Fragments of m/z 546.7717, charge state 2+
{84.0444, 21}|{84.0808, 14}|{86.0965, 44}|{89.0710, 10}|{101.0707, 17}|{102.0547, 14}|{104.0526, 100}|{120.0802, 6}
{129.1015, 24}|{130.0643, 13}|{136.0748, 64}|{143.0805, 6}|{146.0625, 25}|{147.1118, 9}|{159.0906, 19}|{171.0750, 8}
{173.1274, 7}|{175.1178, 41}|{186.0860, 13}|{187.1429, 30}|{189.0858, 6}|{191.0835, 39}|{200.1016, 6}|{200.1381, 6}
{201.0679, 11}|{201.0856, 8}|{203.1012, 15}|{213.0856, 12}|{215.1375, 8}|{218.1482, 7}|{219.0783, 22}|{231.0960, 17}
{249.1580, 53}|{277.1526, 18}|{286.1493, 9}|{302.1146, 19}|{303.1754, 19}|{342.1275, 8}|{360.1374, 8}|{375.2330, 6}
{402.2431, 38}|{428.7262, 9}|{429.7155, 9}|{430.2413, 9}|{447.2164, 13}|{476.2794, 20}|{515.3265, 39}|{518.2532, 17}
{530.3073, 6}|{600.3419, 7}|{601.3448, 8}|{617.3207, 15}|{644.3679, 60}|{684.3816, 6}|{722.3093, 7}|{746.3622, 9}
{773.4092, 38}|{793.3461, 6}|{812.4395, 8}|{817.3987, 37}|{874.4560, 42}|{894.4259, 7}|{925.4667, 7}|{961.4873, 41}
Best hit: MSTEEIVQR (almost certain, 99%)
Mods: none
Formula: C44H77N13O17S
Calculated mass: 1091.5281 Da
Error: +0.7 ppm
Matched intensity: 56%
Bond coverage: 8 of 8
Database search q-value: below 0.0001
Source protein: Proteasome 26S subunit, ATPase 3 (PSMC3, A0A671U207)
Location: 28-36
Species: Sparus aurata
Neutral mass: 1091.529 Da
Residues whose order the peaks leave open: none
Peak labels: 104.0526 M immonium | 644.3679 y5 | 86.0965 L/I immonium | 874.4560 y7 | 961.4873 y8 | 175.1178 y1 | 191.0835 a2 | 515.3265 y4 | 773.4092 y6 | 402.2431 y3 | 219.0783 b2 | 84.0444 E-H2O immonium | 303.1754 y2 | 302.1146 b3-H2O | 231.0960 internal-TE | 101.0707 Q immonium | 203.1012 internal-TE-CO | 102.0547 E immonium | 213.0856 internal-TE-H2O | 201.0679 b2-H2O | 286.1493 y2-NH3 | 428.7262 y7-H2O++ | 342.1275 internal-TEE-H2O | 360.1374 internal-TEE | 171.0750 internal-ST-H2O | 189.0858 internal-ST

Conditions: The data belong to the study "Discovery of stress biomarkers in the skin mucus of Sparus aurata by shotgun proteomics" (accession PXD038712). The sample comes from Sparus aurata. Recorded for this sample: material: skin mucus; treatment: hypoxia. enzyme=trypsin. Mass spectrometer: Q Exactive.